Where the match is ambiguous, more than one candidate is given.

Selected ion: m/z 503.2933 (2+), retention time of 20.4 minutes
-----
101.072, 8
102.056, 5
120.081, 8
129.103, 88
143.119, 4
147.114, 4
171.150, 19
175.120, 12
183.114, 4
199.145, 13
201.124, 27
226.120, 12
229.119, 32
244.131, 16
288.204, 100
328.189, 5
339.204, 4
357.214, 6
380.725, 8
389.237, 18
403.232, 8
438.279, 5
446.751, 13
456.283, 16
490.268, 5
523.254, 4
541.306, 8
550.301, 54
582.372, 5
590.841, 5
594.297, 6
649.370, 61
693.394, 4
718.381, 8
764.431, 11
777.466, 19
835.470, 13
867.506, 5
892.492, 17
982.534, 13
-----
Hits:
- LDKVFDLR (99%)
PTMs: none | Elemental formula: C46H76N12O13 | Calculated mass: 1004.5655 Da | Share of listed intensity explained: 64% | Bonds covered: 7 of 7 | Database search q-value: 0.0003 | From protein: Proline--tRNA ligase (proS, A0A8S0WQD2) | Protein positions: 380-387 | Organism: Acididesulfobacillus acetoxydans | Neutral mass: 1004.572 Da
Matched peaks: [(120.081, "F immonium"), (175.120, "y1"), (201.124, "a2"), (229.119, "b2"), (244.131, "DK internal"), (288.204, "y2"), (339.204, "b3-H2O"), (357.214, "b3"), (380.725, "y6-NH3(2+)"), (389.237, "y6(2+)"), (403.232, "y3"), (446.751, "y7(2+)"), (456.283, "b4"), (490.268, "DKVF internal"), (550.301, "y4"), (649.370, "y5"), (718.381, "b6"), (777.466, "y6"), (892.492, "y7")]

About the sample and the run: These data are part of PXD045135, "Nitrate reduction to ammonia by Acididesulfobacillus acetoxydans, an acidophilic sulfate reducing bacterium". Taxonomy: Acididesulfobacillus acetoxydans. Conditions of this sample: strain: DSM 29876; material: cells; medium: anoxic basal medium with glycerol and yeast extract; time: mid-exponential phase; treatment: sulfate as electron acceptor (20 mM sulfate). enzyme=trypsin. How were the spectra acquired? On Orbitrap Exploris 480, using HCD.